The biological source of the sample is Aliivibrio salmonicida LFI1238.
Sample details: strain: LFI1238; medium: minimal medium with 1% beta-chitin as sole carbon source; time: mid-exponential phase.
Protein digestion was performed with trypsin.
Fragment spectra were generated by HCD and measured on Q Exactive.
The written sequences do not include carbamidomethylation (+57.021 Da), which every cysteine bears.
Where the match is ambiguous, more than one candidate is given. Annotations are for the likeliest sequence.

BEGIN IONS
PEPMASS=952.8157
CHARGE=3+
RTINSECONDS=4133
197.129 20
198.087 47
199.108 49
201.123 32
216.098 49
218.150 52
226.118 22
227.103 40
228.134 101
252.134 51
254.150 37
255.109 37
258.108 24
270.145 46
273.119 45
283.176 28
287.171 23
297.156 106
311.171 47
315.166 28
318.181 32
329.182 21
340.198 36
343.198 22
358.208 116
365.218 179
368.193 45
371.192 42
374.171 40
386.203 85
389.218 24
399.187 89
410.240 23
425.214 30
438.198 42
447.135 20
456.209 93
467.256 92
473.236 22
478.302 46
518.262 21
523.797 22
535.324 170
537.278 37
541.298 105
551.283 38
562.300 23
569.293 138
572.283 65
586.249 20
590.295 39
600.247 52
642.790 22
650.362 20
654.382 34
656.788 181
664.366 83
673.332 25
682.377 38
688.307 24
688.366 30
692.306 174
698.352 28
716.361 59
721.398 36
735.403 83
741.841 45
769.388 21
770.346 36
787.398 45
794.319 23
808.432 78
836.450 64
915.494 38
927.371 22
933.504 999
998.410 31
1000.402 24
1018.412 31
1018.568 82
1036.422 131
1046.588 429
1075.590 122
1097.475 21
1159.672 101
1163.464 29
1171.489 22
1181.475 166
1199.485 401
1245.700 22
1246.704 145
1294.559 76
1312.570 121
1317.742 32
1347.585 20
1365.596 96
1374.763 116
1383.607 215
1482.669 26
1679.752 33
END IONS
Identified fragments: 218.150 (y2) | 365.218 (y3) | 478.302 (y4) | 535.324 (y5) | 664.366 (y6) | 735.403 (y7) | 836.450 (y8) | 933.504 (y9) | 467.256 (y9²⁺) | 1046.588 (y10) | 523.797 (y10²⁺) | 1159.672 (y11) | 1246.704 (y12) | 1317.742 (y13) | 1374.763 (y14) | 216.098 (b3) | 273.119 (b4) | 386.203 (b5) | 590.295 (b7) | 1036.422 (b11) | 1199.485 (b12) | 1312.570 (b13) | 1383.607 (b14) | 1482.669 (b15) | 201.123 (y2-NH3) | 915.494 (y9-H2O) | 650.362 (y13-H2O²⁺) | 198.087 (b3-H2O) | 255.109 (b4-H2O) | 368.193 (b5-H2O) | 425.214 (b6-H2O) | 572.283 (b7-H2O) | 673.332 (b8-H2O) | 1018.412 (b11-H2O) | 1181.475 (b12-H2O) | 1294.559 (b13-H2O) | 1365.596 (b14-H2O) | 1679.752 (b18-H2O) | 358.208 (a5) | 562.300 (a7) | 1171.489 (a12) | 199.108 (PT internal) | 228.134 (GIG internal) | 252.134 (PTA-H2O internal) | 258.108 (AEG internal) | 270.145 (PTA internal) | 315.166 (GSGI internal) | 318.181 (IGF internal) | 329.182 (GASI internal) | 371.192 (AEGI internal) | 389.218 (GIFA internal) | 399.187 (PTAE internal) | 447.135 (TDDD internal) | 456.209 (PTAEG internal) | 569.293 (PTAEGI internal)
Leading candidate: AGSGIGFTDDDYIAVGASILPTAEGIFAK
ID confidence: almost certain
Mods: none
Matched intensity: 73%
Cleavages seen: 21 of 28
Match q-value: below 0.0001
Taxon: Aliivibrio salmonicida
Observed mass: 2855.425 Da